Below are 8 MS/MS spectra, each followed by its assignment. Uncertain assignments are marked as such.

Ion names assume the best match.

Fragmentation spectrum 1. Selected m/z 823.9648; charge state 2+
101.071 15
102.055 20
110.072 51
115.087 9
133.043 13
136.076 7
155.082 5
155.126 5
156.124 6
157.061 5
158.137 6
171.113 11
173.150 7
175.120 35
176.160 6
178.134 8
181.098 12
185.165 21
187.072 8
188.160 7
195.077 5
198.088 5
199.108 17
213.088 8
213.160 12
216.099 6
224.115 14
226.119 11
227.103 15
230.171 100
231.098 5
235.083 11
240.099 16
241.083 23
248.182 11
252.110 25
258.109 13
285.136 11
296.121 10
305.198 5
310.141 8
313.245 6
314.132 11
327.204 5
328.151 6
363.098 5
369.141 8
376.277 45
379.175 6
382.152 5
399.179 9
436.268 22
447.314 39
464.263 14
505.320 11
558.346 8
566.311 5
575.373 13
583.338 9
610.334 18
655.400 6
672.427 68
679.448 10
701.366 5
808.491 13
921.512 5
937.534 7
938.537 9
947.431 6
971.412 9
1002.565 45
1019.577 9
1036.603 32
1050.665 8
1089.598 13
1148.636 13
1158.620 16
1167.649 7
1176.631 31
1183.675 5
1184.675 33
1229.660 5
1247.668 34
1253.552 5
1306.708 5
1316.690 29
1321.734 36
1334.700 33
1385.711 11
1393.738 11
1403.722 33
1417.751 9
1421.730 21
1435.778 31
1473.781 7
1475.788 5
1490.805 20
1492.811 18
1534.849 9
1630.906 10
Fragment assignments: 230.171: cleaved tag, 110.072: imm(H), 175.120: y1, 1036.603: y6, 436.268: a4, 185.165: a2, 102.055: imm(E), 464.263: b4, 808.491: y4, 213.160: b2, 679.448: y3, 1019.577: y6-NH3, 583.338: y7-H2O 2+, 1417.751: y9-NH3, 937.534: y5, 327.204: b3, 1183.675: y7
Top hit: LVNHFVEEFK[TMT6plex]R [highly likely, 95%]

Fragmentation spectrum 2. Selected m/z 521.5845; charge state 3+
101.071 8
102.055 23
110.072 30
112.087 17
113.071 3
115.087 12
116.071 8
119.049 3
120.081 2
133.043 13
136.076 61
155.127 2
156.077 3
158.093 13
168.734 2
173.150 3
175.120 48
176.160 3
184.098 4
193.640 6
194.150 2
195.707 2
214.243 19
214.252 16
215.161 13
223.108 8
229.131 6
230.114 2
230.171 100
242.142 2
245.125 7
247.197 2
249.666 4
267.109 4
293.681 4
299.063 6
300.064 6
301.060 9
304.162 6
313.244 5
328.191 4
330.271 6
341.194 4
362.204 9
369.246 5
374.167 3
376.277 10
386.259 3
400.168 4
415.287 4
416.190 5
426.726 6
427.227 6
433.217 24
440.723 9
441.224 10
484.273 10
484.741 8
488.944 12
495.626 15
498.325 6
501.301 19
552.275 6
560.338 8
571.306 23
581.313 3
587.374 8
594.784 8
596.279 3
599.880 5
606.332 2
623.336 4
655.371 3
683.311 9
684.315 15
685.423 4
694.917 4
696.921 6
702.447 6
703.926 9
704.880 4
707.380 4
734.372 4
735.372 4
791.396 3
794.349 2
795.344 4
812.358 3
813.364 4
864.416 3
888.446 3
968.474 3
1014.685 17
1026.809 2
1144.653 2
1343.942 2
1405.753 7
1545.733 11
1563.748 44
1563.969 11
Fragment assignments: 230.171: cleaved tag, 136.076: imm(Y), 175.120: y1, 433.217: y4, 102.055: imm(E), 571.306: b3-NH3, 501.301: b2, 112.087: imm(R-NH3), 158.093: y1-NH3, 441.224: b5 2+ M+1, 484.273: b2-NH3, 440.723: b5 2+, 683.311: y6, 560.338: a3, 245.125: y2-NH3, 193.640: b1 2+, 416.190: y4-NH3, 734.372: b4-NH3, 812.358: y7, 596.279: y5, 794.349: y7-H2O
Top hit: [TMT6plex]-RDSYESYGNSR [almost certain, 99%]

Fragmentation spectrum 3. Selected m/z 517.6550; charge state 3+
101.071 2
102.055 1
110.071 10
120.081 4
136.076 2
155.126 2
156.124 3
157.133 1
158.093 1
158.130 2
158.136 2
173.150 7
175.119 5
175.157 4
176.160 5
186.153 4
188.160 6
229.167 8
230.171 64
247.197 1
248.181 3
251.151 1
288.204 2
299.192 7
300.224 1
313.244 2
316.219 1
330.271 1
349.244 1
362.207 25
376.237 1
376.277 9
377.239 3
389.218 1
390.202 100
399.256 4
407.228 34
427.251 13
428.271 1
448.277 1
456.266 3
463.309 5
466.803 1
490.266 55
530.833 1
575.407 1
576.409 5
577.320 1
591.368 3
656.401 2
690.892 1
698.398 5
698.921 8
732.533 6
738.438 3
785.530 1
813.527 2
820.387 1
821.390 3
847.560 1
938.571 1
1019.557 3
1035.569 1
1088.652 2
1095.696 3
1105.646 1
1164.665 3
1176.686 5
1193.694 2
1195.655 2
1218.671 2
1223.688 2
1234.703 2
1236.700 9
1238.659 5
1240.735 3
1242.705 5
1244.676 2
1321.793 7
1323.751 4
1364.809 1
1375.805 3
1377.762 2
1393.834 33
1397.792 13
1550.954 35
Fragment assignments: 230.171: cleaved tag, 1550.954: precursor, 376.277: y1, 463.309: y2, 120.081: imm(F), 738.438: y4, 1095.696: y5, 591.368: y3, 456.266: b2, 1088.652: b5, 813.527: b3, 101.071: imm(Q), 428.271: a2, 785.530: a3, 102.055: imm(E)
Top hit: [TMT6plex]-PEK[TMT6plex]FQSK[TMT6plex] [more likely than not, 75%]

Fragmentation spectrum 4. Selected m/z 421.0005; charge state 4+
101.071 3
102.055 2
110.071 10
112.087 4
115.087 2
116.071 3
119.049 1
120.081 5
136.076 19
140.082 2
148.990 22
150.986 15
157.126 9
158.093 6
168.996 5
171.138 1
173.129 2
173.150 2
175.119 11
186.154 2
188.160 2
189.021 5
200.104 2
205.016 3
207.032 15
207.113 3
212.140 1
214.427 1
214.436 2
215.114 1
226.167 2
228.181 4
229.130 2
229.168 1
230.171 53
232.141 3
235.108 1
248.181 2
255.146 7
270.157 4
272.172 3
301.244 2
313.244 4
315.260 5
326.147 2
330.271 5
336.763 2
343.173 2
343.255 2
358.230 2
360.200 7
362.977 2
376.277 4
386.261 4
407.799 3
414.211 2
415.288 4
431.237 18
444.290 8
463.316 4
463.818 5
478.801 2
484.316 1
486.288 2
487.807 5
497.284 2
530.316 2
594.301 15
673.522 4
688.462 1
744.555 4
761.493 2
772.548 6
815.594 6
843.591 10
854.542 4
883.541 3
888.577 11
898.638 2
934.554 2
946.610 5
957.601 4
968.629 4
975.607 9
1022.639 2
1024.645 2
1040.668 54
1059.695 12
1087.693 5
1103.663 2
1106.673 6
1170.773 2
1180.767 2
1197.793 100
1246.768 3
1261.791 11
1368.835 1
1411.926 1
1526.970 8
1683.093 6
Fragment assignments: 230.171: cleaved tag, 136.076: imm(Y), 431.237: y4, 594.301: y5, 1059.695: a6, 175.119: y1, 444.290: b4 2+, 360.200: y3, 158.093: y1-NH3, 772.548: b3, 330.271: a1, 487.807: b5 2+, 1087.693: b6, 415.288: b2, 744.555: a3, 112.087: imm(R-NH3), 232.141: y2, 101.071: imm(Q), 343.173: y3-NH3, 478.801: b5-H2O 2+, 414.211: y4-NH3, 215.114: y2-NH3
Top hit: K[TMT6plex]GK[TMT6plex]DSLYAQGR [more likely than not, 80%] / [TMT6plex]-KGK[TMT6plex]DSLYAQGR [less likely, 20%]

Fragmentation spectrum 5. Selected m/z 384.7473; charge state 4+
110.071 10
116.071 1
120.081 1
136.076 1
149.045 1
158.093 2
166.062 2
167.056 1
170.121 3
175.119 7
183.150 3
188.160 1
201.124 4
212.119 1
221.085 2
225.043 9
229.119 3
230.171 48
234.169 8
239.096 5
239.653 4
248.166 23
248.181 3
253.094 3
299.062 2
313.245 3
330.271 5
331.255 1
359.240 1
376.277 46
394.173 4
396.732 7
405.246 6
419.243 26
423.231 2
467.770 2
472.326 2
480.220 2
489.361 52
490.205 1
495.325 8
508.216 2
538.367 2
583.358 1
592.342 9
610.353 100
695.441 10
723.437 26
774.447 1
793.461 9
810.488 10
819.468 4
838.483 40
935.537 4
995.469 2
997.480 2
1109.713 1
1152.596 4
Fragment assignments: 610.353: b3, 489.361: y2, 230.171: cleaved tag, 376.277: y1, 723.437: b4, 419.243: b5 2+, 248.166: b2 2+, 110.071: imm(H), 695.441: a4, 592.342: b3-H2O, 495.325: b2, 330.271: a1, 819.468: b5-H2O, 239.653: b2-NH3 2+, 201.124: int DL-CO, 229.119: int DL, 253.094: int HD, 467.770: b6 2+, 480.220: int HDLN
Top hit: K[TMT6plex]HDLNPLIK[TMT6plex] [highly likely, 85%] / [TMT6plex]-KHDLNPLIK[TMT6plex] [less likely, 10%]

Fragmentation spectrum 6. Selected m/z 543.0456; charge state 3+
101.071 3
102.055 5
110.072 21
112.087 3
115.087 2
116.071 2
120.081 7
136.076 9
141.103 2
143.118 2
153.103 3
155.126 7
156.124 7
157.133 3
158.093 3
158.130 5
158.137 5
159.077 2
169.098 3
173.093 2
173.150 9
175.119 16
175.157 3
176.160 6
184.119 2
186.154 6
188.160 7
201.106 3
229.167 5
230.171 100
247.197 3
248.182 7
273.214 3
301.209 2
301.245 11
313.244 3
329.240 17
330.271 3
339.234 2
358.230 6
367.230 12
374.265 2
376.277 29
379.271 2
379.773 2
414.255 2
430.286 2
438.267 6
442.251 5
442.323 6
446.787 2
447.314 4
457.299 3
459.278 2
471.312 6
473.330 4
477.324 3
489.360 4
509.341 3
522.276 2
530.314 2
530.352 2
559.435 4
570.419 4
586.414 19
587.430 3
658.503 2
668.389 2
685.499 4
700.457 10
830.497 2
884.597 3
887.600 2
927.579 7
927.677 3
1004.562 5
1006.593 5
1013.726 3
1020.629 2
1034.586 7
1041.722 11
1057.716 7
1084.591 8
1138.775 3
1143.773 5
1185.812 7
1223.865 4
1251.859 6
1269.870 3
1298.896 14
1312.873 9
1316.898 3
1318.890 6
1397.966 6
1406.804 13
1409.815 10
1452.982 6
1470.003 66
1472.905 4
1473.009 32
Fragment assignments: 230.171: cleaved tag, 376.277: y1, 586.414: y3, 1041.722: b5, 700.457: y4, 1057.716: y5, 1251.859: b7, 570.419: b3, 489.360: y2, 1223.865: a7, 927.677: b4, 1013.726: a5, 1138.775: b6
Top hit: VLK[TMT6plex]K[TMT6plex]NPLK[TMT6plex] [more likely than not, 65%]

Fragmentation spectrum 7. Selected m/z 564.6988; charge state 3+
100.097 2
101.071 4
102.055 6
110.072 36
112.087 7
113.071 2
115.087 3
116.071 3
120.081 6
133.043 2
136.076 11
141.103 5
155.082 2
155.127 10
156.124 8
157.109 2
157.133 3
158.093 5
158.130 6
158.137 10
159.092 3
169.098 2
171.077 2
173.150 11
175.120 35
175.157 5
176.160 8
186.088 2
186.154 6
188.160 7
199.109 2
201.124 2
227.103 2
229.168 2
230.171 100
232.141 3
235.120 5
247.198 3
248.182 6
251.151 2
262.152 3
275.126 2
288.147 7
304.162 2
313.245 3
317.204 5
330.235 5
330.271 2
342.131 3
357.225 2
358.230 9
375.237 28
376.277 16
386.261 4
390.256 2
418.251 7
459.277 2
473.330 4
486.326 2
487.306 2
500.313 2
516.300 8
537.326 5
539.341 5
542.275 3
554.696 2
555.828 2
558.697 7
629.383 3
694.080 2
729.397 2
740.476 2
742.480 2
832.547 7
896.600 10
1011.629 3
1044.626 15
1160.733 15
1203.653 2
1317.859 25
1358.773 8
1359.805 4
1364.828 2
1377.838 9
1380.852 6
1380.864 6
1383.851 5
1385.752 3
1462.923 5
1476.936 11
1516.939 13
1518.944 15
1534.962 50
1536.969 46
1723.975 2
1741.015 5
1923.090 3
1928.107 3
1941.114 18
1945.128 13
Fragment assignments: 230.171: cleaved tag, 175.120: y1, 375.237: y3, 1317.859: y7, 112.087: imm(R-NH3), 158.093: y1-NH3, 317.204: b1, 262.152: y2, 157.109: y1-H2O, 357.225: y3-H2O
Top hit: [TMT6plex]-SGK[TMT6plex]LK[TMT6plex]DLSR selected as M+1 [almost certain, 98%]

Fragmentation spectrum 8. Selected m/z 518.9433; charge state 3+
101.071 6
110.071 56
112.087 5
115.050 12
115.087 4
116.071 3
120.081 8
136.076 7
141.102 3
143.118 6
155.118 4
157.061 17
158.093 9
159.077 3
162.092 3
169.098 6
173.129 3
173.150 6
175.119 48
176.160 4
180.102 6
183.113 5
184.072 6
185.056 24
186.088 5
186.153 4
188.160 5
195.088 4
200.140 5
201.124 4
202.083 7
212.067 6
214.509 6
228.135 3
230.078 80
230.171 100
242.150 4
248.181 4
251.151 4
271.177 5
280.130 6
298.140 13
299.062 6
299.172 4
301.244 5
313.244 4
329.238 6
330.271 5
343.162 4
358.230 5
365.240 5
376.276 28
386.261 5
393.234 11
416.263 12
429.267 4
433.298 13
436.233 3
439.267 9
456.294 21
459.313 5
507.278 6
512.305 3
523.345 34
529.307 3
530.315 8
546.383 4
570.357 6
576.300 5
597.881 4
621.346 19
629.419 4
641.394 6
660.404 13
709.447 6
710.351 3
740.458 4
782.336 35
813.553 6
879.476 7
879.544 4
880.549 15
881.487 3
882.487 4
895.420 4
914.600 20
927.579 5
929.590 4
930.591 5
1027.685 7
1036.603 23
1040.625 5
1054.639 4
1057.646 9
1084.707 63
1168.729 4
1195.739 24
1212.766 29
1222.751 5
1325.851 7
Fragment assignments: 230.171: cleaved tag, 110.071: imm(H), 782.336: b4, 523.345: y2, 376.276: y1, 660.404: y3, 393.234: b1, 120.081: imm(F), 136.076: imm(Y), 507.278: b2, 365.240: a1, 895.420: b5
Top hit: [TMT6plex]-YNC[Carbamidomethyl]DLHFK[TMT6plex] [highly likely, 85%]

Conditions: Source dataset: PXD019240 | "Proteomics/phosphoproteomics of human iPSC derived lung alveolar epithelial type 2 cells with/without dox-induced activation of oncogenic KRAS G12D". The specimen is from Homo sapiens. The peptides result from digestion with trypsin. Run on Q Exactive HF-X. The peak lists were processed by MaxQuant, which moves fragments of known charge to their 1+ m/z.